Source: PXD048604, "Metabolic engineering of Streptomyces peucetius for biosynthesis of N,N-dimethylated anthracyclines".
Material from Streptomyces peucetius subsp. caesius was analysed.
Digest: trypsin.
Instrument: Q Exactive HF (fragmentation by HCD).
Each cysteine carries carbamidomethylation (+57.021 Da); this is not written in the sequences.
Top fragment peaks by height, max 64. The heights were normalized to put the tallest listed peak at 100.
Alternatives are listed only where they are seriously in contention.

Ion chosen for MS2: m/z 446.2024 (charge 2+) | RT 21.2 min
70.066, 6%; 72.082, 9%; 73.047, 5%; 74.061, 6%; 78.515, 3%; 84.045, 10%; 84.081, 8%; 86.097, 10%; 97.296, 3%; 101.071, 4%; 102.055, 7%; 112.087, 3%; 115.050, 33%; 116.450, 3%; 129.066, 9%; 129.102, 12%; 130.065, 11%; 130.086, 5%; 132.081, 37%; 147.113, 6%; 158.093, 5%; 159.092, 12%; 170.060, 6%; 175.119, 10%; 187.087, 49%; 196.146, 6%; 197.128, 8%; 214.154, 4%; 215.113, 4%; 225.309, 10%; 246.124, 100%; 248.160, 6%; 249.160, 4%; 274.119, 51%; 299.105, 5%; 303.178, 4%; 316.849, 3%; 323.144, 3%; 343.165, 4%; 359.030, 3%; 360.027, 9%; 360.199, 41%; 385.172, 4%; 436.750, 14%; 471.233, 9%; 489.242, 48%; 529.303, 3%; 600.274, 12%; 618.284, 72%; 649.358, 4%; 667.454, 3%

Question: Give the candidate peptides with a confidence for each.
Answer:
  SWEEGAGR: confident, 99%

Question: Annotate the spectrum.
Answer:
175.119 → y1+
303.178 → y3+
360.199 → y4+
489.242 → y5+
618.284 → y6+
274.119 → b2+
158.093 → y1-NH3+
215.113 → y2-NH3+
471.233 → y5-H2O+
600.274 → y6-H2O+
246.124 → a2+
101.071 → internal GA-CO
129.066 → internal GA
84.045 → immonium E-H2O
102.055 → immonium E
112.087 → immonium R-NH3
159.092 → immonium W

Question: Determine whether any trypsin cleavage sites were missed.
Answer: Zero missed sites.

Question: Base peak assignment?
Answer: m/z 246.124 is assigned as a2+, that is, the first 2 residues (SW), charge 1+, minus CO.

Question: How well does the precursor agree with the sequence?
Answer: Calculated m/z: 446.2014; error: +2.2 ppm.